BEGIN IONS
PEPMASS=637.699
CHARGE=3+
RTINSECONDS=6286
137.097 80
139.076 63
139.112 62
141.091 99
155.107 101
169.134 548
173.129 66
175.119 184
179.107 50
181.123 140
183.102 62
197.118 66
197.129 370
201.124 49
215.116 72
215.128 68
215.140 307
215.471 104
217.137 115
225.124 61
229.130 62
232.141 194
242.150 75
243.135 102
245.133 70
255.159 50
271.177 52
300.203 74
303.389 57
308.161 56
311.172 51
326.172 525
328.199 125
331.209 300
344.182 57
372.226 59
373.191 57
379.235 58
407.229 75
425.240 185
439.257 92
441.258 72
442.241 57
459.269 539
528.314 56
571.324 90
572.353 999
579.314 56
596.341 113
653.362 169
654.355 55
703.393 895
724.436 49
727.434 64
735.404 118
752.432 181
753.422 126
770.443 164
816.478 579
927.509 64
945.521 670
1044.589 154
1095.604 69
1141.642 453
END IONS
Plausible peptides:
1) EITVK[Carbamyl]GVPVELMLQVGR - 0.90
Mods: carbamylation on K5
Elemental formula: C84H147N23O25S
Monoisotopic mass: 1910.0659 Da
Intensity explained: 84%
Neutral mass: 1910.075 Da
Residues the ladder does not order: E1-I2, V4-V7
Peak identities: 572.353 = y5; 703.393 = y6; 945.521 = y8; 816.478 = y7; 169.134 = internal VP-CO; 459.269 = y4; 326.172 = b3-H2O; 1141.642 = y10; 197.129 = internal VP; 215.140 = a2; 331.209 = y3; 232.141 = y2; 425.240 = b4-H2O; 175.119 = y1; 752.432 = b7-H2O; 653.362 = b6-H2O; 770.443 = b7; 1044.589 = y9; 753.422 = b7-NH3; 328.199 = internal VK[Carbamyl]G; 217.137 = internal LM-CO; 596.341 = b5-H2O; 243.135 = b2; 439.257 = internal PVEL; 571.324 = y10²⁺; 242.150 = internal LQ; 441.258 = y4-H2O; 215.116 = y2-NH3; 245.133 = internal LM; 1095.604 = b10; 173.129 = internal TV-CO; 927.509 = y8-H2O; 229.130 = internal K[Carbamyl]G; 225.124 = b2-H2O; 372.226 = internal TVK[Carbamyl]; 442.241 = y4-NH3; 373.191 = internal MLQ; 344.182 = b3; 271.177 = internal VK[Carbamyl]; 201.124 = internal TV

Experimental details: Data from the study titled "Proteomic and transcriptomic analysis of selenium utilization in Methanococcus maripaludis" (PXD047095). Species sampled: Methanococcus maripaludis. Conditions of this sample: strain: JJ (DSM 2067); genome: CP026606; material: cells; medium: McSe medium. Digestion: trypsin. The measurements used Q Exactive as the mass spectrometer and HCD for fragmentation.